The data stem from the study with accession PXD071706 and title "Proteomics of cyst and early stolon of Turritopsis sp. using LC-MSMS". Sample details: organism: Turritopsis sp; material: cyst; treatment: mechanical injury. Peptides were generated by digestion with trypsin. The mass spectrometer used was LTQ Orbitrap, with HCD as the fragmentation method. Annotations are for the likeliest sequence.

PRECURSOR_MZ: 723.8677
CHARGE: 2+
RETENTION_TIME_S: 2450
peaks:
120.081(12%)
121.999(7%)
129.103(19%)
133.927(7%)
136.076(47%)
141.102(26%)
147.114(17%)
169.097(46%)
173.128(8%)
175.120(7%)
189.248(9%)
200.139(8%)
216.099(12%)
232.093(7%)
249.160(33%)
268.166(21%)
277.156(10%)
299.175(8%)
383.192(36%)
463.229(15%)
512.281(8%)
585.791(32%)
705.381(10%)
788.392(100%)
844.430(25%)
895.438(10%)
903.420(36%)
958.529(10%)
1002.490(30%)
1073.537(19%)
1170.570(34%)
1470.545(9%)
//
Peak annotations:
mz,ion
788.392,y7
136.076,Imm-Y
169.097,PA internal
383.192,PAVD internal
903.420,y8
1170.570,y11
249.160,a2
585.791,y11^2
1002.490,y9
141.102,PA-28 internal
268.166,PAV internal
1073.537,y10
463.229,y4
277.156,b2
175.120,y1
Putative peptide: IYPAVDPLDSNSR
Assignment confidence: 99%
Other possibilities: none found
Molecular formula: C63H99N17O22 | Precursor mass error: +4.0 ppm | Intensity explained: 73% | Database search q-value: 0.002 | Specificity: one end was not made by the enzyme | Order not shown by the fragments: I1-Y2, P7-D9, S10-S12